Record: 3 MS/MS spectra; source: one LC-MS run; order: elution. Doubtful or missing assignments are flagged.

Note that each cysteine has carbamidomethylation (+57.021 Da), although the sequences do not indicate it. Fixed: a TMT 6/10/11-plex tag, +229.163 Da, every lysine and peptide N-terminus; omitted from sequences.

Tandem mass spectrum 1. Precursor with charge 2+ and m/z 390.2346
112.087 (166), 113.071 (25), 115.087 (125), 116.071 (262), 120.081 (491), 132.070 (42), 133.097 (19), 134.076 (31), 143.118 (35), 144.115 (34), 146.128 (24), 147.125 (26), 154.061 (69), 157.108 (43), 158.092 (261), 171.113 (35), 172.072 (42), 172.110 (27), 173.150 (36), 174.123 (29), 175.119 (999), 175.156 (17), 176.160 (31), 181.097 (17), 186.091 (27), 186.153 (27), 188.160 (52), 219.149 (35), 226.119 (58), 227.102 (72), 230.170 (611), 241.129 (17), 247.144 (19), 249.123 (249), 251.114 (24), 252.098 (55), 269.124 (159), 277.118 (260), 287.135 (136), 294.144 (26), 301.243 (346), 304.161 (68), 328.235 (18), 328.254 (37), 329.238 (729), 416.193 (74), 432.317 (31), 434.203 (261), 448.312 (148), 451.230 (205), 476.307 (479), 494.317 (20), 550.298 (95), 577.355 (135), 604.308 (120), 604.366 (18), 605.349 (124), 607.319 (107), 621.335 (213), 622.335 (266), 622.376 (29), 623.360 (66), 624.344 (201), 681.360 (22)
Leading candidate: unassigned
Neutral mass: 778.455 Da

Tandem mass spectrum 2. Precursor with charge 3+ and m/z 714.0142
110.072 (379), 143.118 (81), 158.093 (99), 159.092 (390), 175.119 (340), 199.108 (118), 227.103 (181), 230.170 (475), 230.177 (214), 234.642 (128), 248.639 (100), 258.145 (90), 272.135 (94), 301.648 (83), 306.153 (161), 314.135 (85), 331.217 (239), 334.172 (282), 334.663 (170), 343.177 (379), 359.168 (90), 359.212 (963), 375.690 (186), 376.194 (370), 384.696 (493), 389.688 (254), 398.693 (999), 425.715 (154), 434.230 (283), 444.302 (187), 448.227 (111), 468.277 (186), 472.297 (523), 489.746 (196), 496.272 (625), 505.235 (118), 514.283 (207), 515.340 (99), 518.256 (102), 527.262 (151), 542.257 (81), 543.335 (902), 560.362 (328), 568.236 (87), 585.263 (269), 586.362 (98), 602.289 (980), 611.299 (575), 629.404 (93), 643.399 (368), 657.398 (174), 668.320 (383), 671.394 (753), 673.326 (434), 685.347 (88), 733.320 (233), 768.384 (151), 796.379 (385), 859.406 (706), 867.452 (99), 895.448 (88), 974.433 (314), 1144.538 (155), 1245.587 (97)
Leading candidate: none found
Neutral mass: 2139.021 Da

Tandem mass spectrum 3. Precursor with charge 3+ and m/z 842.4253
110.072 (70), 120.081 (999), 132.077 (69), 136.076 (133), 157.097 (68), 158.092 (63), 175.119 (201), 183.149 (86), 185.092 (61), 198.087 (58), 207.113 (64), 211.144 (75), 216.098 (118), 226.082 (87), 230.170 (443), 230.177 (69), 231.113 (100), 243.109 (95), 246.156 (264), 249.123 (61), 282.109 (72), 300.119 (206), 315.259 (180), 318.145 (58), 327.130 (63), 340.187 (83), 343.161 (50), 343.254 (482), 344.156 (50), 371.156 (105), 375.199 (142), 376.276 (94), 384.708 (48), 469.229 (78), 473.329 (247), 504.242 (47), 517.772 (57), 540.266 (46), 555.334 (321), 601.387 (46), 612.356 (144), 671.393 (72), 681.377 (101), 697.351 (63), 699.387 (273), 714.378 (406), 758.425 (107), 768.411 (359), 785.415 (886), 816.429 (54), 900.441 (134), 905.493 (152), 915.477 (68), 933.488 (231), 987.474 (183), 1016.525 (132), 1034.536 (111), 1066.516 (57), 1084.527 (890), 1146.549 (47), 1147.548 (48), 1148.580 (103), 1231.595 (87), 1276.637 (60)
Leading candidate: unassigned
Neutral mass: 2524.254 Da

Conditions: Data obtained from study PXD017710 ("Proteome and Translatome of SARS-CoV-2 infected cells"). The sample under study is from Homo sapiens. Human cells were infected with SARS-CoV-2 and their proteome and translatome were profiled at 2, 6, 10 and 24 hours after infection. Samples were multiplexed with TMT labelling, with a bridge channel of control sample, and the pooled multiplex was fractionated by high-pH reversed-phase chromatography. The peptides result from digestion with trypsin. Which instrument and fragmentation? Q Exactive HF and HCD.